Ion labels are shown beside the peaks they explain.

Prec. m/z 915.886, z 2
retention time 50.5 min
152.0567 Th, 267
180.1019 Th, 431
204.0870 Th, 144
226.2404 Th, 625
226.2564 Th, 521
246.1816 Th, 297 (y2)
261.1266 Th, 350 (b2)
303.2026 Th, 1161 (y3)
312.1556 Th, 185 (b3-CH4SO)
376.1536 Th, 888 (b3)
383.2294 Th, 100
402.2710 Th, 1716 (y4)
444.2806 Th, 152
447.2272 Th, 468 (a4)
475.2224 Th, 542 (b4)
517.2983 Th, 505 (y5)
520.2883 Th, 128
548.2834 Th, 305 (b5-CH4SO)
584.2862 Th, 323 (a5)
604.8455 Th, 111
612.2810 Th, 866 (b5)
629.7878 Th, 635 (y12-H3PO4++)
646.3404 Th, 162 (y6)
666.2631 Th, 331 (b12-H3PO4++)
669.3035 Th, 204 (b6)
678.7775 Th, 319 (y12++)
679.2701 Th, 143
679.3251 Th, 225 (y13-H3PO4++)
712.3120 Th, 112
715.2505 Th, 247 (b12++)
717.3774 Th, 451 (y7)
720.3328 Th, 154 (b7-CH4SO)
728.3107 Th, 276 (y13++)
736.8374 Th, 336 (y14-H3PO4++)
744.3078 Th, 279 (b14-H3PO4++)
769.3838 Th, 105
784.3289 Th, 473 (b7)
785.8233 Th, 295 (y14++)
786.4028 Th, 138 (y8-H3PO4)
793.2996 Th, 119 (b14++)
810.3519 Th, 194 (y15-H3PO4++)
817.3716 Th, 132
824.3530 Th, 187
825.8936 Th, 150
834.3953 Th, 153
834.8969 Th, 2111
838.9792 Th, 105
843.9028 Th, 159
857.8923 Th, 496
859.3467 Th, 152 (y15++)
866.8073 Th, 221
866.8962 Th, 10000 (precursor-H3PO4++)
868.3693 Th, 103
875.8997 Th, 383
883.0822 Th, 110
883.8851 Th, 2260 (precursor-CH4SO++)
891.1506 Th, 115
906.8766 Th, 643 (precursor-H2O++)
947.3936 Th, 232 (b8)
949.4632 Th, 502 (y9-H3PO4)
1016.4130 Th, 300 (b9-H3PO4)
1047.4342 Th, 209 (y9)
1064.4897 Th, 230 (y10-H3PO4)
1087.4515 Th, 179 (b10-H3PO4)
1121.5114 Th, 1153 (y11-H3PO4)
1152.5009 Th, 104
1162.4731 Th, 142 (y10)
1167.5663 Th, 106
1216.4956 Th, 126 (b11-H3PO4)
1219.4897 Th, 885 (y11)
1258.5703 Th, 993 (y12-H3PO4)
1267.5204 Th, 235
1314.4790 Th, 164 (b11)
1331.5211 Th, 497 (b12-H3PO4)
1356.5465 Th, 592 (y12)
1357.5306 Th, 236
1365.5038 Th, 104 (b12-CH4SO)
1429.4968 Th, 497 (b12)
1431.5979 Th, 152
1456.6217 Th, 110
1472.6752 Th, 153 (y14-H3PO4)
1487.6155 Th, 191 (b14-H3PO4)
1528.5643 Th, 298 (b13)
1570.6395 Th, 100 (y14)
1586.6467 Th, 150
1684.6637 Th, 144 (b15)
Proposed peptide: LM(ox)DVHGDYS(ph)AEDVGVK (very strong)
Modifications: oxidation on M2 and phosphorylation on S9 | Chemical formula: C74H116N19O31PS | Measured neutral mass: 1829.757 Da

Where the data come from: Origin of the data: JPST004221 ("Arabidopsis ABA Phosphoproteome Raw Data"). This one is from Arabidopsis thaliana. Conditions of this sample: strain: Col-0; genotype: wild type; material: shoot; treatment: abscisic acid (ABA); dose: 50 µM; time: 90 min; extract: phosphopeptide enrichment (HAMMOC). Digest: trypsin. Mass spectrometer: Q Exactive. Fragmentation method: HCD.